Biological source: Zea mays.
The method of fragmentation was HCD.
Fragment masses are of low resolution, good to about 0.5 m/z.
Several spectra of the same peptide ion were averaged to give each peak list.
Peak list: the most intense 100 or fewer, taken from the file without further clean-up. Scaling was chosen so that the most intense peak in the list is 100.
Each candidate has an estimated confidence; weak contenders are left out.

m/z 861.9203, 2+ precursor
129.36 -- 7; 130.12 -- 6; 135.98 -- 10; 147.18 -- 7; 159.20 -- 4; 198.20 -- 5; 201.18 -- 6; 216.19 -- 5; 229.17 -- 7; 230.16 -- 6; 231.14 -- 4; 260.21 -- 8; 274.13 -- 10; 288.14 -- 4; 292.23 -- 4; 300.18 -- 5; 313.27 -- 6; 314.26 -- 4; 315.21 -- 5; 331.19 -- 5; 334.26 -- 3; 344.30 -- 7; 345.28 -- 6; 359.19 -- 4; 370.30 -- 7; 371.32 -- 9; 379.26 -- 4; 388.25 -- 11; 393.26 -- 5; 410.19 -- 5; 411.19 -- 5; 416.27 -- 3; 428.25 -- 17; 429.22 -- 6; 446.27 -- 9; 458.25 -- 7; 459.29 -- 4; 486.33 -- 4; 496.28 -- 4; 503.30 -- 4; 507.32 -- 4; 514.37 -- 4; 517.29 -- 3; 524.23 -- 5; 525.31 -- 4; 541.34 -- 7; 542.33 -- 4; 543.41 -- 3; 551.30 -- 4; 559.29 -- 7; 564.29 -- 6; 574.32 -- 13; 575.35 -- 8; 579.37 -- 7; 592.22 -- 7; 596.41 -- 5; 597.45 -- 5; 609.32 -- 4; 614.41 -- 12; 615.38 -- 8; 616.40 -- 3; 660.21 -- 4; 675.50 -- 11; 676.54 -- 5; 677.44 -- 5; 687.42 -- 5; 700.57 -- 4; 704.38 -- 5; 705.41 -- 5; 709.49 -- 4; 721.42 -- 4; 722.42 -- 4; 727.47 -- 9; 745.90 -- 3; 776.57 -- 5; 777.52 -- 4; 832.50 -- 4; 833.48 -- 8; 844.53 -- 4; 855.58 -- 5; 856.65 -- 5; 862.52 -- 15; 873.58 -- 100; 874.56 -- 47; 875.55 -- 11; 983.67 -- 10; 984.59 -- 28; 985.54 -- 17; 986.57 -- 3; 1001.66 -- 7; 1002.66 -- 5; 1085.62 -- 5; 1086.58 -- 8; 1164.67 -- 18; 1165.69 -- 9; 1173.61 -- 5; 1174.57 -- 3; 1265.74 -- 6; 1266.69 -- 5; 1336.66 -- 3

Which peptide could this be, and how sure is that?
IDDNTYQPTTWQIK, 99%

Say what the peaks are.
135.98 -> Imm-Y | 147.18 -> y_1 | 159.20 -> Imm-W | 201.18 -> a_2 | 229.17 -> b_2 | 260.21 -> y_2 | 344.30 -> b_3 | 370.30 -> y_3-H2O | 371.32 -> y_3-NH3 | 388.25 -> y_3 | 428.25 -> y_7-H2O++ | 458.25 -> b_4 | 541.34 -> b_5-H2O | 559.29 -> b_5 | 574.32 -> y_4 | 675.50 -> y_5 | 676.54 -> y_5 isotope | 704.38 -> b_6-H2O | 776.57 -> y_6 | 832.50 -> b_7-H2O | 833.48 -> b_7-NH3 | 855.58 -> y_7-H2O | 873.58 -> y_7 | 874.56 -> y_7 isotope | 983.67 -> y_8-H2O | 984.59 -> y_8-NH3 | 985.54 -> y_8-NH3 isotope | 1001.66 -> y_8 | 1002.66 -> y_8 isotope | 1164.67 -> y_9 | 1165.69 -> y_9 isotope | 1265.74 -> y_10 | 1266.69 -> y_10 isotope